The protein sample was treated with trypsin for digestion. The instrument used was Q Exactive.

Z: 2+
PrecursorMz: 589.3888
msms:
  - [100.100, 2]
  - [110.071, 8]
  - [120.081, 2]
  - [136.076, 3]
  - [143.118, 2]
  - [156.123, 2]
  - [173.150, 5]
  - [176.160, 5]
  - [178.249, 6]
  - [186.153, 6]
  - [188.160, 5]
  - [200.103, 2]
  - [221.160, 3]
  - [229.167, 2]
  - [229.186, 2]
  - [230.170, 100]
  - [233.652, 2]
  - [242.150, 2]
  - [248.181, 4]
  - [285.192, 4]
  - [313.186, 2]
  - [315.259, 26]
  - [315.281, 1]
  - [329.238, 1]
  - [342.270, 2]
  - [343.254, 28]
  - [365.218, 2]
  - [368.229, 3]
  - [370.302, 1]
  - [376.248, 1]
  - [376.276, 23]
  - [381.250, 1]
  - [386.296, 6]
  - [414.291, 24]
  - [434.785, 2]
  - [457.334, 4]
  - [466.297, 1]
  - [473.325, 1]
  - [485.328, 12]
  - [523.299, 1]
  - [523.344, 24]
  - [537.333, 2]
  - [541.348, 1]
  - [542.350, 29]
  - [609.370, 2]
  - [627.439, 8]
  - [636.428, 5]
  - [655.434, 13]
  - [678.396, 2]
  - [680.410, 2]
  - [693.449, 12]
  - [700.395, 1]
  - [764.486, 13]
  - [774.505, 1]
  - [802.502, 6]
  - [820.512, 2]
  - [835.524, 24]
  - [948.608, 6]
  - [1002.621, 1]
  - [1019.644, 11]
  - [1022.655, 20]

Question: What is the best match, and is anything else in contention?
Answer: (tmt)-IAAGIFK(tmt)
P(correct): 0.99
Close rivals: n/a

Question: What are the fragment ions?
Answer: 120.081 -> imm F; 200.103 -> int. AAG; 230.170 -> cleaved tag; 242.150 -> int. AGI; 313.186 -> int. AAGI; 315.259 -> a(1); 343.254 -> b(1); 376.276 -> y(1); 386.296 -> a(2); 414.291 -> b(2); 457.334 -> a(3); 485.328 -> b(3); 523.344 -> y(2); 542.350 -> b(4); 627.439 -> a(5); 636.428 -> y(3); 655.434 -> b(5); 693.449 -> y(4); 764.486 -> y(5); 774.505 -> a(6); 802.502 -> b(6); 835.524 -> y(6)

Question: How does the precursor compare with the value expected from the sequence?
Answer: The calculated m/z comes out at 589.3891, for an error of -0.5 ppm.

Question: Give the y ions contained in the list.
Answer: y1, y2, y3, y4, y5 and y6.

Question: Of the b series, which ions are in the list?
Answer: b1, b2, b3, b4, b5 and b6.

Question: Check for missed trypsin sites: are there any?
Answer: No.